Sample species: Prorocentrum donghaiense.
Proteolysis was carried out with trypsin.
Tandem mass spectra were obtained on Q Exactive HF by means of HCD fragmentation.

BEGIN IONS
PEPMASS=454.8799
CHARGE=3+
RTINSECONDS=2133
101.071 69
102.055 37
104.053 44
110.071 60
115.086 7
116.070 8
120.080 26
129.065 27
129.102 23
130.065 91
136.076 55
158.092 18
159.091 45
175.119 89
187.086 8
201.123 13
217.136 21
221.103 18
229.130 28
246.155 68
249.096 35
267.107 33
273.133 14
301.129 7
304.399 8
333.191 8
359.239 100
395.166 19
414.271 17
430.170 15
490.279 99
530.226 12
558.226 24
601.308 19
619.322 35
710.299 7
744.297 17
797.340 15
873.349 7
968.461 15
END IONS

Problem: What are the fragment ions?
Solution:
- 175.119: y_1 +R
- 246.155: y_2 +A
- 359.239: y_3 +L
- 490.279: y_4 +M
- 619.322: y_5 +E
- 968.461: y_7 +YW
- 129.065: b_2 +GA
- 395.166: b_4 +EH
- 558.226: b_5 +Y
- 873.349: b_7 +WE
- 158.092: y_1-NH3
- 229.130: y_2-NH3
- 601.308: y_5-H2O
- 101.071: a_2
- 249.096: internal EH-H2O
- 267.107: internal EH
- 273.133: internal HY-CO
- 301.129: internal HY
- 430.170: internal EHY
- 102.055: imm(E)
- 104.053: imm(M)
- 110.071: imm(H)
- 136.076: imm(Y)
- 159.091: imm(W)

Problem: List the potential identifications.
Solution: GAEHYWEMLAR
Assignment confidence: very strong

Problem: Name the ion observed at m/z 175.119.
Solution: The ion y_1 accounts for m/z 175.119: the last residue (R), charge 1+.